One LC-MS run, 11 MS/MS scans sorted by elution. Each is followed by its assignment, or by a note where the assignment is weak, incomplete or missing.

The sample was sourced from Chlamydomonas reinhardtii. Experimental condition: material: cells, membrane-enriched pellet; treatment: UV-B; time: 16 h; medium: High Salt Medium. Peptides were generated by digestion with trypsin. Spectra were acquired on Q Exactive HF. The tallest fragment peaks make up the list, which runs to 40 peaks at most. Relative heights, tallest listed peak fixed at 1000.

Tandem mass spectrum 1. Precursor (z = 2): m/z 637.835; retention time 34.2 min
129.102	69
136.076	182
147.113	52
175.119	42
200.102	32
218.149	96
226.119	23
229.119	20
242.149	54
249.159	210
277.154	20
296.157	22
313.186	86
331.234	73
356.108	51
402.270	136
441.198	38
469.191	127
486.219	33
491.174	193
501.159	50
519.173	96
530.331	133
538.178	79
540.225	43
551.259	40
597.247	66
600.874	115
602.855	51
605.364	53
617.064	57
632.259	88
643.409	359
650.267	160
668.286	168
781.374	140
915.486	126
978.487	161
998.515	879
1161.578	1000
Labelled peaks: 129.102 is y1-H2O, 136.076 is imm Y, 147.113 is y1, 200.102 is internal QA, 218.149 is y2, 242.149 is internal LQ, 249.159 is a2, 277.154 is b2, 313.186 is internal LQA, 331.234 is y3, 356.108 is internal D[-18.0106]EE, 402.270 is y4, 469.191 is internal D[-18.0106]EEL, 519.173 is internal YD[-18.0106]EE, 530.331 is y5, 632.259 is b5, 643.409 is y6, 998.515 is y9, 1161.578 is y10
Likeliest peptide: LYD[-18.0106]EELQAIAK (about even); else LYDEE[-18.0106]LQAIAK (less likely); else LYDE[-18.0106]ELQAIAK (less likely)
Localization is not certain.

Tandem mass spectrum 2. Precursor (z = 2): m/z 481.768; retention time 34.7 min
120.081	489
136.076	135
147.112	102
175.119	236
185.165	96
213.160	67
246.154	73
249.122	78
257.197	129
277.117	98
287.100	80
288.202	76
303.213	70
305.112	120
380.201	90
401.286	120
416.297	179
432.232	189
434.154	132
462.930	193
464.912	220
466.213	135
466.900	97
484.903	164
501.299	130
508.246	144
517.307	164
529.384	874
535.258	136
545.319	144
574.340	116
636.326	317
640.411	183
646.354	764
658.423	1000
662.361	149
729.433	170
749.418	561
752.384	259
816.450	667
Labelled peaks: 120.081 is imm F, 147.112 is y1, 277.117 is a2, 287.100 is b2-H2O, 303.213 is y2, 305.112 is b2, 416.297 is y3, 434.154 is b3, 529.384 is y4, 640.411 is y5-H2O, 658.423 is y5
Likeliest peptide: [+27.9949]-EFELIRK (more likely than not)

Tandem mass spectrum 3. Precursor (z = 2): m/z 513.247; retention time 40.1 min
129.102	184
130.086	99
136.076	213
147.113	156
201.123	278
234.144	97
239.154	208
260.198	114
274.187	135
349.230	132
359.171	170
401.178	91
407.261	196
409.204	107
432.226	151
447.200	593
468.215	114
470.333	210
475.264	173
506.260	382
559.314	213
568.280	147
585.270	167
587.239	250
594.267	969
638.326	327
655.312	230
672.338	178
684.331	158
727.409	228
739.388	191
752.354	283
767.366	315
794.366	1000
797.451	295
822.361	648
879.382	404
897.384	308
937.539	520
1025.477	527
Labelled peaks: 129.102 is y1-H2O, 130.086 is y1-NH3, 147.113 is y1, 432.226 is y4, 447.200 is b3, 594.267 is b4, 794.366 is a6, 822.361 is b6, 879.382 is b7
Likeliest peptide: [+27.9949]-FDRFPMGK (more likely than not)

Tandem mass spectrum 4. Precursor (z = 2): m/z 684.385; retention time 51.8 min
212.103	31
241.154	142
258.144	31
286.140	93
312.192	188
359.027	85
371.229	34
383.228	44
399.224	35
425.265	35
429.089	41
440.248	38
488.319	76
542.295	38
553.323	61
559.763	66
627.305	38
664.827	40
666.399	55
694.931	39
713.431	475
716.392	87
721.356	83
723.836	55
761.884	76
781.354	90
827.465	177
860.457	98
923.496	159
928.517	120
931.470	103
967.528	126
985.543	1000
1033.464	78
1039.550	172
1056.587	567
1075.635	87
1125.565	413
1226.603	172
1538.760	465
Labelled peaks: 212.103 is internal NP, 241.154 is b2, 312.192 is b3, 383.228 is b4, 440.248 is b5, 713.431 is y6, 827.465 is y7, 928.517 is y8, 967.528 is y9-H2O, 985.543 is y9, 1039.550 is y10-NH3, 1056.587 is y10
Likeliest peptide: [+27.9949]-IVAAGTNPVQLTR (highly likely)

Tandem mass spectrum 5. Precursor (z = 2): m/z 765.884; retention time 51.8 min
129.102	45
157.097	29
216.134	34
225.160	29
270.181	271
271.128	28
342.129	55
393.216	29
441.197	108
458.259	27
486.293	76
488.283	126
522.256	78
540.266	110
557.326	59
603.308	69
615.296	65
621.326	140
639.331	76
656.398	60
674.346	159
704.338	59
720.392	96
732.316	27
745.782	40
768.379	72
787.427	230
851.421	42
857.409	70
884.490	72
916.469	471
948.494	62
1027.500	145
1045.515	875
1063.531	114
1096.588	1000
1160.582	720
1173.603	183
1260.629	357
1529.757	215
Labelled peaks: 216.134 is internal SK, 271.128 is b2, 458.259 is internal ISKE, 488.283 is y4, 522.256 is b9++, 603.308 is y5, 615.296 is b5, 674.346 is y6, 787.427 is y7, 857.409 is b7, 916.469 is y8, 1027.500 is y9-H2O, 1045.515 is y9, 1173.603 is y10, 1260.629 is y11
Likeliest peptide: [+27.9949]-EISKEEIADALER (more likely than not)

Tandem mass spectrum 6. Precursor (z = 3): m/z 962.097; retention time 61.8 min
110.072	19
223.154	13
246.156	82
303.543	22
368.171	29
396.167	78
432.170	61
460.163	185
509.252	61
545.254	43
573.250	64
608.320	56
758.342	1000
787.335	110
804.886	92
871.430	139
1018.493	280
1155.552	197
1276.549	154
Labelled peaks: 110.072 is imm H, 246.156 is y2, 396.167 is b3-CH4SO, 432.170 is a3, 460.163 is b3, 509.252 is b4-CH4SO, 545.254 is a4, 573.250 is b4, 608.320 is b5-CH4SO, 758.342 is y7, 787.335 is b6, 804.886 is y15++, 871.430 is y8, 1018.493 is y9, 1155.552 is y10
Likeliest peptide: [+27.9949]-M[+15.9949]FHIVDTNC[+57.0215]NPGLADHFIPANDDAR (about even)

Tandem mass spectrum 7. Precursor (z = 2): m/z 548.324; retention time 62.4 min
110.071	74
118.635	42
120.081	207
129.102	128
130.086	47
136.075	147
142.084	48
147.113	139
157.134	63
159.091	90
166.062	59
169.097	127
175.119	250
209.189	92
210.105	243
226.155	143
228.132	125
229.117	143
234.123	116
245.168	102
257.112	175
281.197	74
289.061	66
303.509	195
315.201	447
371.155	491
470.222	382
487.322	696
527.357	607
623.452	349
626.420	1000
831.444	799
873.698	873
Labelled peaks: 129.102 is y1-H2O, 130.086 is y1-NH3, 147.113 is y1, 169.097 is internal AP, 226.155 is y2-H2O, 228.132 is internal IN, 229.117 is a2, 257.112 is b2, 315.201 is y3, 371.155 is b3, 470.222 is b4, 527.357 is y5, 626.420 is y6
Likeliest peptide: [+27.9949]-DINVVLVAPK (highly likely)

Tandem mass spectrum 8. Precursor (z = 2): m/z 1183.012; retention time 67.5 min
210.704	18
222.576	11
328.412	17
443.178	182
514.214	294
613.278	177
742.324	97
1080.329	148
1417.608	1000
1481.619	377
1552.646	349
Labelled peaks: 443.178 is b4, 514.214 is b5, 613.278 is b6, 742.324 is b7, 1481.619 is y13, 1552.646 is y14
Likeliest peptide: [+42.0106]-AAEEAVEAAPEAFEESM[+15.9949]ESGPR (less likely)

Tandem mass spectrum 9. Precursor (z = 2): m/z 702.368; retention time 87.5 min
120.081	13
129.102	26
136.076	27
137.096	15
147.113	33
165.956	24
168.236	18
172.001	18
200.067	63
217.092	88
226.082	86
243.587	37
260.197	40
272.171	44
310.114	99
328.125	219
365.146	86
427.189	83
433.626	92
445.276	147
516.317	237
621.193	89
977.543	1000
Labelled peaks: 120.081 is imm F, 129.102 is y1-H2O, 147.113 is y1, 200.067 is b2, 260.197 is y2, 310.114 is b3-H2O, 328.125 is b3, 427.189 is b4, 445.276 is y4, 516.317 is y5, 977.543 is y9
Likeliest peptide: [+27.9949]-GNQVSNFLANAIK (more likely than not)

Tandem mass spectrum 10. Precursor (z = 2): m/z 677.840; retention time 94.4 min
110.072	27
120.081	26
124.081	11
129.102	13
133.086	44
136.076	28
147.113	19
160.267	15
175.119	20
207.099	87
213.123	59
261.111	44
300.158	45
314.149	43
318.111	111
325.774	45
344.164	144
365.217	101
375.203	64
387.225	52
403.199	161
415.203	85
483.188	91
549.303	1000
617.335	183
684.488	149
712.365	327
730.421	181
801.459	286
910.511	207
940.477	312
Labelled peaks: 120.081 is imm F, 129.102 is y1-H2O, 136.076 is imm Y, 147.113 is y1, 213.123 is b2, 318.111 is internal MAD, 344.164 is b3, 365.217 is y3, 403.199 is internal PSFA, 415.203 is b4, 549.303 is y5, 712.365 is y6, 940.477 is y8
Likeliest peptide: [+27.9949]-AIMADLYPSFAK (highly likely)

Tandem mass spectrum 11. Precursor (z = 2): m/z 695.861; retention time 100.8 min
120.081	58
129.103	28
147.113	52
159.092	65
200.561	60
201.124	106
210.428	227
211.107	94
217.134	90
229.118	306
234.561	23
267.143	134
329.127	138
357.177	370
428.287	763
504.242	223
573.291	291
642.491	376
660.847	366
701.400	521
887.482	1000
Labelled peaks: 120.081 is imm F, 129.103 is y1-H2O, 147.113 is y1, 159.092 is imm W, 201.124 is a2, 211.107 is b2-H2O, 229.118 is b2, 329.127 is internal C[+57.0215]PA, 357.177 is b3, 428.287 is y4, 504.242 is b4, 573.291 is y9-NH3++, 701.400 is y6, 887.482 is y7
Likeliest peptide: [+27.9949]-TVQFWLC[+57.0215]PALK (highly likely)